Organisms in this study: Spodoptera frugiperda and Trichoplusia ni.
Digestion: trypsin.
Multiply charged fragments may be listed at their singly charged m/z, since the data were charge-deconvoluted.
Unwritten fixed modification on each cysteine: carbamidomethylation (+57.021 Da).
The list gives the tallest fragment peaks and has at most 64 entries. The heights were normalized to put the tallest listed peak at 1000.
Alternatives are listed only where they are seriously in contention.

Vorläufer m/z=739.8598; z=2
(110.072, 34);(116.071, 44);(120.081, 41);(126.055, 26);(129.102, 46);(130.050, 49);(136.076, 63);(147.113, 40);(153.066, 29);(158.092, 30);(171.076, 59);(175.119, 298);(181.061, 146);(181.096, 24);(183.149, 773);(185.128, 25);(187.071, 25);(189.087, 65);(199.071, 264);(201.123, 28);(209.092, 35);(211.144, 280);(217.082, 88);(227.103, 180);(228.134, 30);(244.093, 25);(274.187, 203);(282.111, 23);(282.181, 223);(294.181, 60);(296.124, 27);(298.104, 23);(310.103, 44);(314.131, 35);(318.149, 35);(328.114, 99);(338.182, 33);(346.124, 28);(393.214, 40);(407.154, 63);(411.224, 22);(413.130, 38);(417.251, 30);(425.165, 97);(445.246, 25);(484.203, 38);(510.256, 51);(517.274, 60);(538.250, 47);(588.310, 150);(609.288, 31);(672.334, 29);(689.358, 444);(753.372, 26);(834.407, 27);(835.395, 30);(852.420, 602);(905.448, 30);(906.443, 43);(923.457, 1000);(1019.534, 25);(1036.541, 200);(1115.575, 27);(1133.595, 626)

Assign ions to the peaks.
136.076  imm Y
158.092  y1-NH3
175.119  y1
183.149  int. PI-CO
185.128  int. IA
189.087  a2
199.071  b2-H2O
209.092  int. EP-H2O
211.144  int. PI
217.082  b2
227.103  int. EP
244.093  int. NE
274.187  y2
282.181  int. PIA
328.114  b3-H2O
346.124  b3
411.224  int. EPIA
425.165  b4-H2O
445.246  int. PIAY
510.256  y9-NH3²⁺
517.274  y4
538.250  b5-H2O
588.310  y5
609.288  b6-H2O
672.334  y6-NH3
689.358  y6
834.407  y7-H2O
835.395  y7-NH3
852.420  y7
905.448  y8-H2O
923.457  y8
1036.541  y9
1115.575  y10-H2O
1133.595  y10

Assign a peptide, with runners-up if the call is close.
ESEPIAYTANEVR
ID confidence: 0.99

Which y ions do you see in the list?
y1, y2, y4, y5, y6, y7, y8, y9 and y10.

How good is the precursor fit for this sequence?
The mass error is +0.1 ppm, as the calculated m/z is 739.8597.